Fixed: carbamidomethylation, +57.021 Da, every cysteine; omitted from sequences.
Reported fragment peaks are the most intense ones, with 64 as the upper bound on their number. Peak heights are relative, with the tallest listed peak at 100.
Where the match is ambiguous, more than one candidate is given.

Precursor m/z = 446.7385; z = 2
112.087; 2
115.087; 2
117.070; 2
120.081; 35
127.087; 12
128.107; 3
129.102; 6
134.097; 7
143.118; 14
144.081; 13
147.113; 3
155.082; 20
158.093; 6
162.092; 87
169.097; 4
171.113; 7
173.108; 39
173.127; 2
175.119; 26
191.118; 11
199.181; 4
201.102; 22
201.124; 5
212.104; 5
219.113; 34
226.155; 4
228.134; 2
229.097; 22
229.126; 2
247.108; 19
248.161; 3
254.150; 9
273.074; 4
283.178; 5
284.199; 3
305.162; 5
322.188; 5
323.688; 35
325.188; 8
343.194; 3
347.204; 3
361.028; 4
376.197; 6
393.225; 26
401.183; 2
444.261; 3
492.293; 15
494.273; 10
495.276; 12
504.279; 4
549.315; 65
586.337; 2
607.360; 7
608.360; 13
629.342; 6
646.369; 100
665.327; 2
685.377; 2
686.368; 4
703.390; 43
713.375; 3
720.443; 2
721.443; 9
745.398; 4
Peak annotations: 175.119 = y1 +R, 322.188 = y2 +F, 393.225 = y3 +A, 492.293 = y4 +V, 549.315 = y5 +G, 646.369 = y6 +P, 323.688 = y6 2+, 703.390 = y7 +G, 247.108 = b2 +[+42.0106]-FG, 401.183 = b4 +PG, 158.093 = y1-NH3, 305.162 = y2-NH3, 376.197 = y3-NH3, 629.342 = y6-NH3, 686.368 = y7-NH3, 229.097 = b2-H2O, 162.092 = a1, 219.113 = a2, 127.087 = int. GP-CO, 143.118 = int. VA-CO, 155.082 = int. GP, 171.113 = int. VA, 212.104 = int. GPG, 228.134 = int. GVA, 254.150 = int. PGV, 325.188 = int. PGVA, 112.087 = Imm-R-NH3, 120.081 = Imm-F
Top hit: [+42.0106]-FGPGVAFR
Match confidence: 85%
Next best: other - 15%
PTMs: acetylation on the N-terminus
Molecular formula: C43H61N11O10
Monoisotopic mass: 891.4603 Da
Mass error: +2.4 ppm
Cleavages seen: 7 of 7
From protein: Keratin, type I cytoskeletal 19 (KRT19, P08727)
Organism: Homo sapiens

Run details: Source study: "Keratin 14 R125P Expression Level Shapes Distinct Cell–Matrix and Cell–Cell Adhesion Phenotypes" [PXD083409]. This one is from Homo sapiens. Conditions of this sample: material: integrin adhesion complexes from keratinocytes; time: 72 h culture; extract: DTBP-crosslinked integrin adhesion complex isolation, in-gel trypsin digestion. The proteins underwent trypsin digestion. Instrument = Q Exactive HF.